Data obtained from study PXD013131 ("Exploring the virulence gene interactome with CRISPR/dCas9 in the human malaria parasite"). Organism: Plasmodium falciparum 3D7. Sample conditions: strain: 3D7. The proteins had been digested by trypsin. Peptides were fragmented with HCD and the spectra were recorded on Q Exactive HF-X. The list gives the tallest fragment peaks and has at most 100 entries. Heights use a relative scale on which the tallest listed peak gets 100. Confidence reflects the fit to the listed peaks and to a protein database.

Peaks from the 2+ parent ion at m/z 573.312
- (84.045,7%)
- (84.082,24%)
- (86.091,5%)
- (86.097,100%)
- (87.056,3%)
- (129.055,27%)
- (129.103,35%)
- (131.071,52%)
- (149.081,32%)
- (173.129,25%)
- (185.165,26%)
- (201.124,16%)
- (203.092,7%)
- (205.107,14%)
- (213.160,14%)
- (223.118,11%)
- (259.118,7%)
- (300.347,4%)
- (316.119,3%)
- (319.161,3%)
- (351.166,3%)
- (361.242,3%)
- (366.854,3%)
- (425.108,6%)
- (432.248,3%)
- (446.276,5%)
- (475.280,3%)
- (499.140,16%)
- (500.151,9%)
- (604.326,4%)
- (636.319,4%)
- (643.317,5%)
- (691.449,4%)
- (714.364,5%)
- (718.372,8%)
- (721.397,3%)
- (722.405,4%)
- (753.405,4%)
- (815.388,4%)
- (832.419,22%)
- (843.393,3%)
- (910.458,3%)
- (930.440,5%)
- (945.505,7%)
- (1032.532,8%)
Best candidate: LSINNENTLK (confidence 99%)
PTMs: none
Molecular formula: C48H84N14O18
Theoretical neutral mass: 1144.6088 Da
Intensity explained: 48%
Backbone bonds with an ion: 7 of 9
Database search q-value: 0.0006
From protein: Pre-mRNA-splicing helicase BRR2, putative (PF3D7_0422500, Q8IFP1)
Species: Plasmodium falciparum
Measured neutral mass: 1144.609 Da
Marked peaks:
| m/z | ion |
|---|---|
| 84.045 | immonium E-H2O |
| 84.082 | immonium K-NH3 |
| 86.097 | immonium L/I |
| 87.056 | immonium N |
| 129.103 | y1-H2O |
| 173.129 | a2 |
| 201.124 | b2 |
| 361.242 | y3 |
| 475.280 | y4 |
| 604.326 | y5 |
| 718.372 | y6 |
| 815.388 | y7-NH3 |
| 832.419 | y7 |
| 945.505 | y8 |
| 1032.532 | y9 |